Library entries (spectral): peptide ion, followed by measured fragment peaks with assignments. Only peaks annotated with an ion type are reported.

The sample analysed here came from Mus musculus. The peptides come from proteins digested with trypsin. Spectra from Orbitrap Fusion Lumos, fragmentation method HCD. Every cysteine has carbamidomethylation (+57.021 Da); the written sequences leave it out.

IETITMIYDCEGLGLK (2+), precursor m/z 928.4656
129.102;0.13 "y1-H2O"
136.076;0.16 "Y immonium"
147.112;0.18 "y1"
215.139;0.54 "a2"
243.134;0.72 "b2"
317.221;0.19 "y3"
326.172;0.57 "b3-H2O"
344.183;0.53 "b3"
346.178;0.14 "internal ITM"
487.326;0.40 "y5"
616.360;0.19 "y6"
776.404;0.36 "y7"
891.431;0.38 "y8"
965.500;0.16 "b8"
1054.488;1.00 "y9"
1167.575;0.71 "y10"
1298.609;0.45 "y11"
1399.646;0.76 "y12"
Reliability: 99%